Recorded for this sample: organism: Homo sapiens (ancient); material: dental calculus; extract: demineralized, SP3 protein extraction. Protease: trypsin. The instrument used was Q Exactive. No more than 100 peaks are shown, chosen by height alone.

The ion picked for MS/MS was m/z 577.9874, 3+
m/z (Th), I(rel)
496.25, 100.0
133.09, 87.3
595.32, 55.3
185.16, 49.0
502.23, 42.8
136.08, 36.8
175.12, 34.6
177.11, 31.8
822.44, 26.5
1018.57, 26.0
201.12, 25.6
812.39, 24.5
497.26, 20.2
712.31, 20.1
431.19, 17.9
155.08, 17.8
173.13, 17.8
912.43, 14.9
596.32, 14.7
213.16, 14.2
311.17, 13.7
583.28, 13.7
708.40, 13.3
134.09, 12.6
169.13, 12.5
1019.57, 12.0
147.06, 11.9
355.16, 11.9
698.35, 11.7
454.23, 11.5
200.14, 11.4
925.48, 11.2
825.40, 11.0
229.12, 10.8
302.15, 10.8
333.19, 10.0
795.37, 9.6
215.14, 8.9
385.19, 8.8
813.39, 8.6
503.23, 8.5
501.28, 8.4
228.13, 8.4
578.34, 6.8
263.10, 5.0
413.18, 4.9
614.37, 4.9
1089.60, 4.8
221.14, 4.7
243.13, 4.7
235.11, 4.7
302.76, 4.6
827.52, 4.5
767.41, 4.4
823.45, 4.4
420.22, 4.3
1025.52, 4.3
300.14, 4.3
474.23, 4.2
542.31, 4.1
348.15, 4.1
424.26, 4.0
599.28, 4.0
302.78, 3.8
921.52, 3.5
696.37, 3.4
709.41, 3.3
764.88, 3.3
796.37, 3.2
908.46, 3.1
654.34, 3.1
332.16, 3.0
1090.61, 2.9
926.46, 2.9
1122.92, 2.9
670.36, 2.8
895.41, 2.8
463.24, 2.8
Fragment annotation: 496.25 (y4), 595.32 (y5), 185.16 (a2), 502.23 (PGFEA internal), 136.08 (imm Y), 175.12 (y1), 822.44 (y7), 1018.57 (y9), 497.26 (y4 M+1), 431.19 (PGFE internal), 596.32 (y5 M+1), 213.16 (b2), 311.17 (PVN internal), 708.40 (y6), 1019.57 (y9 M+1), 302.15 (PGF internal), 333.19 (y3), 503.23 (PGFEA internal M+1), 1089.60 (y10), 823.45 (y7 M+1), 348.15 (FEA internal), 424.26 (PVNL internal), 599.28 (PGFEAP internal), 921.52 (y8), 696.37 (b7-H2O), 709.41 (y6 M+1), 1090.61 (y10 M+1)
What it could be:
* LVPGFEAPVNLVYSAR	99%
Modified residues: none
Error: +2.8 ppm
Explained intensity: 51%
Residues whose order the peaks leave open: L1-V2, P3-E6, S14-A15